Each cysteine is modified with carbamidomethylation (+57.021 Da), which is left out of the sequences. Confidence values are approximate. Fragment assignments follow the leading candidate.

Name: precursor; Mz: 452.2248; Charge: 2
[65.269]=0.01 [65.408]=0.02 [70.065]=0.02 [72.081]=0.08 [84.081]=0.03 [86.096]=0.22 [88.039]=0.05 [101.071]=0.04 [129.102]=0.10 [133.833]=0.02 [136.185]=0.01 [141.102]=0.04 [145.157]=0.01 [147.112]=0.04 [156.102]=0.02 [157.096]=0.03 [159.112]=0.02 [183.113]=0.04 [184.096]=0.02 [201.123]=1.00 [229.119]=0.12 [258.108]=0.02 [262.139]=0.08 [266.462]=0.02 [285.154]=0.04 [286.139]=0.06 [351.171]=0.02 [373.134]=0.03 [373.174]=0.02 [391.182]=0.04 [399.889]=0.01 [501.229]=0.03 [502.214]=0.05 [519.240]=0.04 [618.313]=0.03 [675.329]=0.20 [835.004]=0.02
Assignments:
147.112  y1 +K
262.139  y2 +D
391.182  y3 +E
519.240  y4 +Q
618.313  y5 +V
675.329  y6 +G
229.119  b2 +DL
286.139  b3 +G
129.102  y1-H2O
373.174  y3-H2O
501.229  y4-H2O
502.214  y4-NH3
88.039  a1
201.123  a2
157.096  int(GV)
258.108  int(QE)
285.154  int(GVQ)
373.134  int(QED)
72.081  V immonium
84.081  K-NH3 immonium
86.096  L/I immonium
101.071  Q immonium
Peptide: DLGVQEDK (99%)
Modifications: none
Mass error: +0.6 ppm
Bonds covered: 6 of 7
Measured neutral mass: 902.435 Da
Residues whose order the peaks leave open: D1-L2

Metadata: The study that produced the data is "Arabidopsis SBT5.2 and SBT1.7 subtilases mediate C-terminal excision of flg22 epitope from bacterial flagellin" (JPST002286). Sample conditions: organism: Arabidopsis thaliana; strain: Columbia; material: native 2D gel piece of submerged culture medium; genotype: wild type; medium: B5 liquid medium with 1% sucrose; extract: in-gel Lys-C/trypsin digest. Peptides were produced with trypsin as the protease. Run on Q Exactive, fragmented with HCD.